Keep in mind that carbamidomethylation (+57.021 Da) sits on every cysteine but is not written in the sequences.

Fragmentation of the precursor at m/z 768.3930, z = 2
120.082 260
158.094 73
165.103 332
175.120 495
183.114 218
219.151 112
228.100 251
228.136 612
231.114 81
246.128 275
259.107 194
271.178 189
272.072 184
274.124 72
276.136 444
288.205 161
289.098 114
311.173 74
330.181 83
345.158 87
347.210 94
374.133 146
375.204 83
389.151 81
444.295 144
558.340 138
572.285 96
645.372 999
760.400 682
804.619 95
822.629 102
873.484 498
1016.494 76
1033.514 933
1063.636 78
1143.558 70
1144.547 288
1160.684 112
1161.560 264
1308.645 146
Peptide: AGVFQCIDSNGVIR
P(correct): 0.99
Modified residues: only the fixed ones
Formula: C65H106N20O21S
Theoretical neutral mass: 1534.7562 Da
Precursor error: +9.9 ppm
Intensity explained: 78%
Protein's organism: Mytilus galloprovincialis
Observed mass: 1534.771 Da
Peak annotations:
- 175.120: y1 +R
- 288.205: y2 +I
- 444.295: y4 +GV
- 558.340: y5 +N
- 645.372: y6 +S
- 760.400: y7 +D
- 873.484: y8 +I
- 1033.514: y9 +C
- 1308.645: y11 +FQ
- 228.136: b3 +AGV
- 375.204: b4 +F
- 158.094: y1-NH3
- 271.178: y2-NH3
- 1016.494: y9-NH3
- 1143.558: y10-H2O
- 1144.547: y10-NH3
- 572.285: y10-H2O++
- 347.210: a4
- 246.128: internal CI-CO
- 259.107: internal SNG
- 274.124: internal CI
- 276.136: internal FQ
- 289.098: internal QC
- 374.133: internal DSNG
- 389.151: internal CID
- 120.082: imm(F)

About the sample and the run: Species: Mytilus galloprovincialis. Digestion protease: trypsin. Tandem mass spectra were obtained on LTQ Orbitrap Velos.